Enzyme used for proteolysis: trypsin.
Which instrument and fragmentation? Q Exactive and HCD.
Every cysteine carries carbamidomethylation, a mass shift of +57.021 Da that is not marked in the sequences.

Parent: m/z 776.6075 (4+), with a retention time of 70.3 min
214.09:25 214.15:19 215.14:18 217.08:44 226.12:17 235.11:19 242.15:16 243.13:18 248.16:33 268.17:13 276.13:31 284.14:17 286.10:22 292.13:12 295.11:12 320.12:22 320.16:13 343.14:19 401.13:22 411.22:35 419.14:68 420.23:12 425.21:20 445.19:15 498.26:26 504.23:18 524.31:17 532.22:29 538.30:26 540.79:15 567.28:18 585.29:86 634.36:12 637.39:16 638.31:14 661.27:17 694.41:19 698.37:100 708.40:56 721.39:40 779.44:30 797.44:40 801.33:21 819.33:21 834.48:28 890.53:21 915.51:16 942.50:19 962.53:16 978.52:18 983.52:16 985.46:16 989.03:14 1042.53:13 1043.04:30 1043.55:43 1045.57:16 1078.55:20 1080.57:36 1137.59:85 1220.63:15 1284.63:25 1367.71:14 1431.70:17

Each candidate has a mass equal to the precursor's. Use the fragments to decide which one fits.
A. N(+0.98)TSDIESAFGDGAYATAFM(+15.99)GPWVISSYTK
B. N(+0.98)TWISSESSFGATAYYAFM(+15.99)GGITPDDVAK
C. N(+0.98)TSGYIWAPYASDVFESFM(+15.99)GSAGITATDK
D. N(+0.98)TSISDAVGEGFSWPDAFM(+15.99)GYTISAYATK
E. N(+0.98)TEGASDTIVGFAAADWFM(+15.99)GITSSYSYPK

A = N(+0.98)TSDIESAFGDGAYATAFM(+15.99)GPWVISSYTK. Matched b and y ion counts: 17 for A, 1 for B, 1 for C, 3 for D and 1 for E.

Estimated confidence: strong, 95%
Fragment annotation: 215.14: int(IE-CO) | 217.08: b2+ | 235.11: int(AY) | 243.13: int(IE) | 248.16: y2+ | 276.13: int(AFG) | 284.14: y5-H2O++ | 286.10: b3-H2O+ | 292.13: int(GAY) | 295.11: int(FM(+15.99)) | 320.12: int(FGD) | 320.16: int(TAF) | 401.13: b4-H2O+ | 411.22: y3+ | 419.14: b4+ | 445.19: int(SDIE) | 498.26: y4+ | 504.23: a5+ | 532.22: b5+ | 540.79: y9++ | 567.28: y5-H2O+ | 585.29: y5+ | 661.27: b6+ | 698.37: y6+ | 797.44: y7+ | 801.33: b8-H2O+ | 819.33: b8+ | 983.52: y8+ | 1080.57: y9+ | 1137.59: y10+ | 1220.63: y11-CH4SO+ | 1284.63: y11+ | 1367.71: y12-CH4SO+ | 1431.70: y12+